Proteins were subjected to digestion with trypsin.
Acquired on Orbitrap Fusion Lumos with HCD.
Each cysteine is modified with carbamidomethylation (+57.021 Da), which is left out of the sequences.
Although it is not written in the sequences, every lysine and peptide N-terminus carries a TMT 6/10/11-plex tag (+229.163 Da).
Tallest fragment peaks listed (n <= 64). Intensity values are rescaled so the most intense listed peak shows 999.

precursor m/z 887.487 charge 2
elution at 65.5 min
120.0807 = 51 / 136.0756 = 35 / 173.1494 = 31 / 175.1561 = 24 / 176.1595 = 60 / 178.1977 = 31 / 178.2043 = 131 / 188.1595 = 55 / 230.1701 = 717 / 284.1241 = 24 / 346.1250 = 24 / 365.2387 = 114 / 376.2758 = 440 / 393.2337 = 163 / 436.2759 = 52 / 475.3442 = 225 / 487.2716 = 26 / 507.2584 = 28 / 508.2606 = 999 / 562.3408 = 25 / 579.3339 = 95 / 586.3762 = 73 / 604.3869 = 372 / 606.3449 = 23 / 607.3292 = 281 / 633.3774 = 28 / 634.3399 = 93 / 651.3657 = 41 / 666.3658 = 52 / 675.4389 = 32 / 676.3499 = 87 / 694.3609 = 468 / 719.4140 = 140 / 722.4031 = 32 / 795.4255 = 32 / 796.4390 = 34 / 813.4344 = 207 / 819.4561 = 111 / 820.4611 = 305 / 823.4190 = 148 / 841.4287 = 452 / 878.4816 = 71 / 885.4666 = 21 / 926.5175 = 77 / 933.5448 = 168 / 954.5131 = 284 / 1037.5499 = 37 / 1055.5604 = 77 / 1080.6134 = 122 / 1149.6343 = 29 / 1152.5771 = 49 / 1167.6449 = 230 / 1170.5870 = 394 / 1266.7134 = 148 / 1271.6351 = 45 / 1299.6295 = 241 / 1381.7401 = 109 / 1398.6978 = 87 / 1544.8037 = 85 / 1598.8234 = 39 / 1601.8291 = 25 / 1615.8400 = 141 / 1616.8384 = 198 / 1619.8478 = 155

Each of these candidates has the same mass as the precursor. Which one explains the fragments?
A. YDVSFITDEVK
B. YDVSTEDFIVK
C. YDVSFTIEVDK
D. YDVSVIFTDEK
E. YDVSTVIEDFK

Pick A, YDVSFITDEVK.

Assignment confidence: 99%
Peak assignments:
376.2758 y1
475.3442 y2
604.3869 y3
719.4140 y4
820.4611 y5
933.5448 y6
1080.6134 y7
1167.6449 y8
1266.7134 y9
1381.7401 y10
393.2337 b1
508.2606 b2
607.3292 b3
694.3609 b4
841.4287 b5
954.5131 b6
1055.5604 b7
1170.5870 b8
1299.6295 b9
1398.6978 b10
586.3762 y3-H2O
1149.6343 y8-H2O
676.3499 b4-H2O
823.4190 b5-H2O
1037.5499 b7-H2O
1152.5771 b8-H2O
365.2387 a1
579.3339 a3
666.3658 a4
813.4344 a5
926.5175 a6
1271.6351 a9
878.4816 prec-H2O^2
346.1250 TDE internal
120.0807 imm(F)
136.0756 imm(Y)
230.1701 intact tag